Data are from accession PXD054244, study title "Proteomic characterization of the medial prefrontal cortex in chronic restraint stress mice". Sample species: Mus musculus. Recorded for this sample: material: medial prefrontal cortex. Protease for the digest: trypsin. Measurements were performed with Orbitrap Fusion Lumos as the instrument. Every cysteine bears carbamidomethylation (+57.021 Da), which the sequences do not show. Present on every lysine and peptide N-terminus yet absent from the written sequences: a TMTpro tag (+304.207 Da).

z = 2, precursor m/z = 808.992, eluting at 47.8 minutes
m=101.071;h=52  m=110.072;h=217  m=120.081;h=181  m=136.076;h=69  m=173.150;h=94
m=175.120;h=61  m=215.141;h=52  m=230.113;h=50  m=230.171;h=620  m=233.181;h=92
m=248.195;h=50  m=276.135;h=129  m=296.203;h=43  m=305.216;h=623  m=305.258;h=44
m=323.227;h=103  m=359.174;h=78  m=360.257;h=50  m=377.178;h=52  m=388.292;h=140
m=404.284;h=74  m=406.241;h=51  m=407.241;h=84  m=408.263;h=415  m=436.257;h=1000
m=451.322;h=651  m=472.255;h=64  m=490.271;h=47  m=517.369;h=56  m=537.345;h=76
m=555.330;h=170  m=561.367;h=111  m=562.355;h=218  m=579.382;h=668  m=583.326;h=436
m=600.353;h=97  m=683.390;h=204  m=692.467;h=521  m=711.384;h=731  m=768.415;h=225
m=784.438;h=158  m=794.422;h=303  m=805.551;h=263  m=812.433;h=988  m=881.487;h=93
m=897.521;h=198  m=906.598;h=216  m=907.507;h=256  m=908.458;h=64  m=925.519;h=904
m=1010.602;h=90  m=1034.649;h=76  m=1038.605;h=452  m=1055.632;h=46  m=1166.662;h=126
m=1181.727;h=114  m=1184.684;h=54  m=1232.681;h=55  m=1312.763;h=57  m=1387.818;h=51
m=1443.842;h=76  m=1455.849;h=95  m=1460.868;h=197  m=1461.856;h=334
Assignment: MFQTLIQK, very strong
Molecular formula: C62[13C]14H127N13[15N]4O18S | Calculated monoisotopic mass: 1615.9617 Da | Backbone bonds with an ion: 7 of 7 | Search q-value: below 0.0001 | From protein: ATP synthase F(0) complex subunit j, mitochondrial (Atp5mj, P56379) | Position in protein: 1-8 | Precursor neutral mass: 1615.969 Da
Interpreted peaks: 436.257 (b1), 812.433 (b4), 925.519 (b5), 711.384 (b3), 579.382 (y2), 451.322 (y1), 305.216 (intact tag), 692.467 (y3), 1038.605 (b6), 583.326 (b2), 408.263 (a1), 794.422 (b4-H2O), 805.551 (y4), 907.507 (b5-H2O), 562.355 (y2-NH3), 906.598 (y5), 683.390 (a3), 897.521 (a5), 120.081 (F immonium), 555.330 (a2), 784.438 (a4), 276.135 (int. FQ), 1166.662 (b7), 1181.727 (y7), 561.367 (y2-H2O), 1010.602 (a6), 1034.649 (y6), 101.071 (Q immonium), 215.141 (int. TL), 230.113 (int. QT), 490.271 (int. FQTL)